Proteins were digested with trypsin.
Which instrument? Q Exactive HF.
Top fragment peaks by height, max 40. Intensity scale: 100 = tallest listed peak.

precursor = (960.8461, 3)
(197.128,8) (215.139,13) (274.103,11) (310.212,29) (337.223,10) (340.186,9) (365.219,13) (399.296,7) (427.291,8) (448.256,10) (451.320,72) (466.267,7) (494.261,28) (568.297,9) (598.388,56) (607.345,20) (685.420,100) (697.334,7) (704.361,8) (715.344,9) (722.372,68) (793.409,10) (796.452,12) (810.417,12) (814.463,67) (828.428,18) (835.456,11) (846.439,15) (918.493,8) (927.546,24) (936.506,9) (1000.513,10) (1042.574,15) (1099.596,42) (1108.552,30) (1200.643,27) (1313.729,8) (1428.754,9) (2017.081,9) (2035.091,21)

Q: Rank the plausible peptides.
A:
* LTLVC[Carbamidomethyl]STAPGPLELDLTGDLESFK[TMTpro], 0.99

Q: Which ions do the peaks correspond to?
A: y1 = 451.320 | y2 = 598.388 | y3 = 685.420 | y4 = 814.463 | y5 = 927.546 | y6 = 1042.574 | y7 = 1099.596 | y8 = 1200.643 | y9 = 1313.729 | y10 = 1428.754 | y16 = 2035.091 | b2 = 215.139 | b4 = 427.291 | b8 = 846.439 | b10 = 1000.513 | y4-H2O = 796.452 | y16-H2O = 2017.081 | b2-H2O = 197.128 | b3-H2O = 310.212 | b8-H2O = 828.428 | a4 = 399.296 | internal-TGD = 274.103 | internal-PLE = 340.186 | internal-PGPL = 365.219 | internal-PGPLE = 494.261 | internal-PLELD = 568.297 | internal-PGPLEL = 607.345

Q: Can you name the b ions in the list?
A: b2, b4, b8 and b10.

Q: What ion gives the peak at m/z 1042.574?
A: The annotation at m/z 1042.574 is y6, which stands for the last 6 residues (DLESFK), charge 1+.